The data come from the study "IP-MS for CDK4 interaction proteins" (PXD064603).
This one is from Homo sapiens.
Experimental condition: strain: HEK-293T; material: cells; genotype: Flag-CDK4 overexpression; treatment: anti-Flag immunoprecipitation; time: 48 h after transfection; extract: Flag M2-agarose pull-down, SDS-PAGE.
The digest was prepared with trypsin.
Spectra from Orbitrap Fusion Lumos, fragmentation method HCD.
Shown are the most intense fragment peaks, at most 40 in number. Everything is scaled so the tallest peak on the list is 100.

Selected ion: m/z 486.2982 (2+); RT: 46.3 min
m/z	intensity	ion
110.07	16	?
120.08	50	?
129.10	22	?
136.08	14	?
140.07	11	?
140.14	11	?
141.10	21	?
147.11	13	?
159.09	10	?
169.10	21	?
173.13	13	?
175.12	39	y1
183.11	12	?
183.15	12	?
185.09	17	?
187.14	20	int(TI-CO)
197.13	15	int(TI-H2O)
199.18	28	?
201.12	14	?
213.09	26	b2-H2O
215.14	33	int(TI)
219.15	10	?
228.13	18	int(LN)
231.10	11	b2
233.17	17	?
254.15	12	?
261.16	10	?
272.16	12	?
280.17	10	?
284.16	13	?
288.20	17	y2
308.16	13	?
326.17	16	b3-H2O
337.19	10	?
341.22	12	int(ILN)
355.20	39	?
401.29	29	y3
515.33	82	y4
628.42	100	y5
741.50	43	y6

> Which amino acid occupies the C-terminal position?
Arginine, symbol R.

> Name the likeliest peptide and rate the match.
ETILNLLR
Estimated confidence: 0.99
Alternative assignments: none

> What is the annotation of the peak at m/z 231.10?
The ion observed at m/z 231.10 is b2. It represents the first 2 residues (ET), charge 1+.

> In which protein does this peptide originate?
Putative ATP-dependent RNA helicase DHX57 (DHX57, Q6P158), residues 551 to 558.

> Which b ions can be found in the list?
b2.

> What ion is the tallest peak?
That's y5 at m/z 628.42, in other words the last 5 residues (LNLLR), charge 1+.